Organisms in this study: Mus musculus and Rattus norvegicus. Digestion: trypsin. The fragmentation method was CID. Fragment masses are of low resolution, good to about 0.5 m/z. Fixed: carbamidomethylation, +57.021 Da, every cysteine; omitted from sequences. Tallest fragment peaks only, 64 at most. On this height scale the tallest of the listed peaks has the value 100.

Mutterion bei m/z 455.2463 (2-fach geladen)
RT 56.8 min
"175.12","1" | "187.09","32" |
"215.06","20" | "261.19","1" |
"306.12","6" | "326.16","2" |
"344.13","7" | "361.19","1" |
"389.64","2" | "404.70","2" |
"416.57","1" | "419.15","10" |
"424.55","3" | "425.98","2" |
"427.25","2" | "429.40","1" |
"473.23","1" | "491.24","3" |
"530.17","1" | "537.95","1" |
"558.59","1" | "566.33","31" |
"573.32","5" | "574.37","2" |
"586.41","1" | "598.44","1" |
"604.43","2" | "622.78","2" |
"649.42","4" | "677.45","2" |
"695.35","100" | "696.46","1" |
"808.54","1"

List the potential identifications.
TLEFLMR
Probability: 0.99

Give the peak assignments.
175.12: y1, 187.09: a2, 215.06: b2, 306.12: y2, 344.13: b3, 404.70: y6++, 419.15: y3, 491.24: b4, 566.33: y4, 695.35: y5, 696.46: y5 isotope

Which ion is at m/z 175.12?
Ion: y1. m/z: 175.12. Corresponds to the last residue (R), charge 1+.

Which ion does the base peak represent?
m/z 695.35 is labelled y5, which refers to the last 5 residues (EFLMR), charge 1+.